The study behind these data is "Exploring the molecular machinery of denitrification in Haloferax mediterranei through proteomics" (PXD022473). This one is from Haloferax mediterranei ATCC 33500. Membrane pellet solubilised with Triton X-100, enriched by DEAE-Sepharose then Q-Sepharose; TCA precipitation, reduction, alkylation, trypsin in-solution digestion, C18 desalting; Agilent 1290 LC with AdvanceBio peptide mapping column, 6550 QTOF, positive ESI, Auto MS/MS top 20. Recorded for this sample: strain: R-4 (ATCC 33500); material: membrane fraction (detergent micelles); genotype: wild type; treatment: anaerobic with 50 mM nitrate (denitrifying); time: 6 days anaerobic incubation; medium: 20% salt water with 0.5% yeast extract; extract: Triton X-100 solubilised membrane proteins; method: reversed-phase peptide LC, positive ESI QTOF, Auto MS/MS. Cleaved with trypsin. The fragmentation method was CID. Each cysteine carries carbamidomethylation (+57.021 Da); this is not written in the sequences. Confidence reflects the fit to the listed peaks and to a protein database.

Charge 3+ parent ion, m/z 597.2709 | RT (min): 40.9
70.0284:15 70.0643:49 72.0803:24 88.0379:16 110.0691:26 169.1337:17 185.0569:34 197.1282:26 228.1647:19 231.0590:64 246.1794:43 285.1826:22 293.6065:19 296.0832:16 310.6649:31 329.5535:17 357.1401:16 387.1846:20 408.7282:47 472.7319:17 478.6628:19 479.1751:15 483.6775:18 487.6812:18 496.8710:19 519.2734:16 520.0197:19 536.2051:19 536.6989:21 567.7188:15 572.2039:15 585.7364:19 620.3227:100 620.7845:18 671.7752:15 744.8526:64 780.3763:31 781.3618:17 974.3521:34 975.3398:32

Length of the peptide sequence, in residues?
A total of 17 residues.

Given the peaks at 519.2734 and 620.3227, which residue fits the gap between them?
Peak-to-peak difference 101.0493; matches threonine (T), residue mass 101.0477.

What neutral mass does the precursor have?
Taking the proton mass 1.00728 off the m/z and then multiplying by 3 gives 1788.791 Da.

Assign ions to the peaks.
246.1794: y2 +VK, 519.2734: y5 +ASD, 620.3227: y6 +T, 310.6649: y6²⁺, 408.7282: y8²⁺ +PV, 620.7845: y12²⁺, 744.8526: y14²⁺ +TF, 780.3763: y15²⁺ +A, 231.0590: b2 +DD, 974.3521: b9, 487.6812: b9²⁺, 536.2051: b10²⁺ +P, 585.7364: b11²⁺ +V, 671.7752: b13²⁺ +TA, 88.0379: a1, 169.1337: int PV-CO, 197.1282: int PV, 70.0643: Imm-P, 72.0803: Imm-V, 110.0691: Imm-H

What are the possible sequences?
DDATFHN[+0.9840]GDPVTASDVK (high, 95%)

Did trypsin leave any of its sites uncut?
Missed cleavages: none.

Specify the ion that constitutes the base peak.
The peak at m/z 620.3227 is the ion y6, which here means the last 6 residues (TASDVK), charge 1+.

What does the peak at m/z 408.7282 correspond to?
mz=408.7282; ion=y8²⁺; description=the last 8 residues (PVTASDVK), charge 2+